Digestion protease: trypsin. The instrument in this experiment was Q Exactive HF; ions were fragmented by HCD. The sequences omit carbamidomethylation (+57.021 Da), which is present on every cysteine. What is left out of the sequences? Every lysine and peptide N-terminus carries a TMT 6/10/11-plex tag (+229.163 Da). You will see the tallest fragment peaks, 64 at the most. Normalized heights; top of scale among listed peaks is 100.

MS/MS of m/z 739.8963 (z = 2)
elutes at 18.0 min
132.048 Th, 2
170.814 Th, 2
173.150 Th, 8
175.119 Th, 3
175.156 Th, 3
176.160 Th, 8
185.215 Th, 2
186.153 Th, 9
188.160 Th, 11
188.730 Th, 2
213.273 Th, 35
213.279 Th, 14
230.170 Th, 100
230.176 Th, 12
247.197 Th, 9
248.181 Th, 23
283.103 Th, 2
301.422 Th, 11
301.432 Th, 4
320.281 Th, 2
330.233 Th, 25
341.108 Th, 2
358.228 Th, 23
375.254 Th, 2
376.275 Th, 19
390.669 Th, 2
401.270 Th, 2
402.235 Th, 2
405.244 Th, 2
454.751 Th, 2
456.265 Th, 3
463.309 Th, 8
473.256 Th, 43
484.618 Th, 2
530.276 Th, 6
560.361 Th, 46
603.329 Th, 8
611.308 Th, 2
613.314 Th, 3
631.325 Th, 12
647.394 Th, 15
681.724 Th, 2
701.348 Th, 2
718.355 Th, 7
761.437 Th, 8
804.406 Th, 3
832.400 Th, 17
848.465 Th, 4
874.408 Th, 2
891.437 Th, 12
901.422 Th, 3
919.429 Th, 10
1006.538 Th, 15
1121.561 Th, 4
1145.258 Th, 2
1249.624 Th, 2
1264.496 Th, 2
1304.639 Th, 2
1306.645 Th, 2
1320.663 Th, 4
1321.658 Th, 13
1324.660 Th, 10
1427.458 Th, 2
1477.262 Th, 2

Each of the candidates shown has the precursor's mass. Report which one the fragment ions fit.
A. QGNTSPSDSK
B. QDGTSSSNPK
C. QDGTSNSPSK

Best fit: C

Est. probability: 99%
Interpreted peaks: 230.170 = intact tag, 330.233 = a1+, 358.228 = b1+, 376.275 = y1+, 463.309 = y2+, 473.256 = b2+, 530.276 = b3+, 560.361 = y3+, 603.329 = a4+, 613.314 = b4-H2O+, 631.325 = b4+, 647.394 = y4+, 718.355 = b5+, 761.437 = y5+, 804.406 = a6+, 832.400 = b6+, 848.465 = y6+, 891.437 = a7+, 901.422 = b7-H2O+, 919.429 = b7+, 1006.538 = y8+, 1121.561 = y9+